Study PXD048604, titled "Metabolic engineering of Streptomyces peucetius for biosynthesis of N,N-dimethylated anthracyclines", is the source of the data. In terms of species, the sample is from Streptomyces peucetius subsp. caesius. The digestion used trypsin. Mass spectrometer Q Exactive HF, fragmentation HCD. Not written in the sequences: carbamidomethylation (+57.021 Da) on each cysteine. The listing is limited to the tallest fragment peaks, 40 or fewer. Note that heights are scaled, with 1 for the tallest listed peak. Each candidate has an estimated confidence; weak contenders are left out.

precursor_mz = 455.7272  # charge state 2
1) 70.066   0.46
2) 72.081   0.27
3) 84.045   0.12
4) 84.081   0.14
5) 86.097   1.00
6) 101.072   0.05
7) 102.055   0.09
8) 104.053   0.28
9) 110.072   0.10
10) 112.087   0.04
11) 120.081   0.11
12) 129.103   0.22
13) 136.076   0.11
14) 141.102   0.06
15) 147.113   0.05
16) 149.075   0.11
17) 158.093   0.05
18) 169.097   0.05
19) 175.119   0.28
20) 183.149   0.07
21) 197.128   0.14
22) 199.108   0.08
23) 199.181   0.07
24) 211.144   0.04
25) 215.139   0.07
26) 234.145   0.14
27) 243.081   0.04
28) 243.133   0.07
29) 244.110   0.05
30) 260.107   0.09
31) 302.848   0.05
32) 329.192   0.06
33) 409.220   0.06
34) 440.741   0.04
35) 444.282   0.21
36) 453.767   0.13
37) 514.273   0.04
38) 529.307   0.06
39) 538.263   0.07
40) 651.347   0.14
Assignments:
mz,ion
175.119,y1+ +R
409.220,y3+ +FS
538.263,y4+ +E
651.347,y5+ +I
260.107,b2+ +MQ
158.093,y1-NH3+
243.081,b2-NH3+
84.045,imm. E-H2O
86.097,imm. L/I
101.072,imm. Q
102.055,imm. E
104.053,imm. M
112.087,imm. R-NH3
120.081,imm. F
Best match: MQIEFSR
Chance of being right: 99%
Lower-ranked matches: nothing close
Molecular formula: C39H63N11O12S | Theoretical neutral mass: 909.4378 Da | Mass error: +2.2 ppm | Share of listed intensity explained: 45% | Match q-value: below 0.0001 | Measured neutral mass: 909.440 Da